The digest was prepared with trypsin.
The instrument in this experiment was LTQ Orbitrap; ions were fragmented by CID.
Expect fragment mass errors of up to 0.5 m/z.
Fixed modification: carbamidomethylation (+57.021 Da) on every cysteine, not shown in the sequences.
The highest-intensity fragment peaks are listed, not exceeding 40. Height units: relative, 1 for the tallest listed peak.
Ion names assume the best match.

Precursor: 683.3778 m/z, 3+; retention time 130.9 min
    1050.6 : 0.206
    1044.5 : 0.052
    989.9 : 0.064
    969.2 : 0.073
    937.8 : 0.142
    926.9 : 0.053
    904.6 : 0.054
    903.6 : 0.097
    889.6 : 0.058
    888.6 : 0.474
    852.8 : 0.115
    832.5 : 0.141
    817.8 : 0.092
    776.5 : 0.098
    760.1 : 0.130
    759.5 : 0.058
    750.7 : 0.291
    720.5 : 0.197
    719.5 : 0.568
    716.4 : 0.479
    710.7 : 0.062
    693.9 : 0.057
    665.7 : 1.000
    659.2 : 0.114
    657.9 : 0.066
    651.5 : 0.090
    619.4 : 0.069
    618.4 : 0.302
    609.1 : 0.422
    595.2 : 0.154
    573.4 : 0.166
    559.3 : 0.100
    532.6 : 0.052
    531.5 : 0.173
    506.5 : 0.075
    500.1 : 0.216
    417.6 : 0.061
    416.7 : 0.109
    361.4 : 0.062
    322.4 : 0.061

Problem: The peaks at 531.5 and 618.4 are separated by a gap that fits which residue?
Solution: Delta = 86.9; match: serine (S) (residue mass 87.0).

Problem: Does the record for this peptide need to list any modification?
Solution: No, none.

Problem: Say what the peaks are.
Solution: 416.7 y4+ or y8++; 500.1 b9++; 531.5 y5+; 532.6 y5+ isotope; 573.4 b10++; 609.1 b11++; 618.4 y6+; 619.4 y6+ isotope; 665.7 b12++; 716.4 b13++; 719.5 y7+; 720.5 y7+ isotope; 750.7 b14-H2O++; 759.5 b14++; 832.5 y8+; 852.8 b16++; 903.6 y9+; 904.6 y9+ isotope; 937.8 b18++; 1050.6 y10+

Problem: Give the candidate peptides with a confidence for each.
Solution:
* GKEKIDDLVFAITSDAAVR - 0.99

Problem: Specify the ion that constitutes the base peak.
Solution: The ion b12++ gives the peak at m/z 665.7; it corresponds to the first 12 residues (GKEKIDDLVFAI), charge 2+.

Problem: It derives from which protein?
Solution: DppA protein (dppA, Q9AE45, Rhizobium leguminosarum), residues 231 to 249 (not unique: other genes encoding it, 2).

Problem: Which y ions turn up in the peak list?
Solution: y5, y6, y7, y8, y9 and y10.

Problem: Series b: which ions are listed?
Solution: b9, b10, b11, b12, b13, b14, b16 and b18.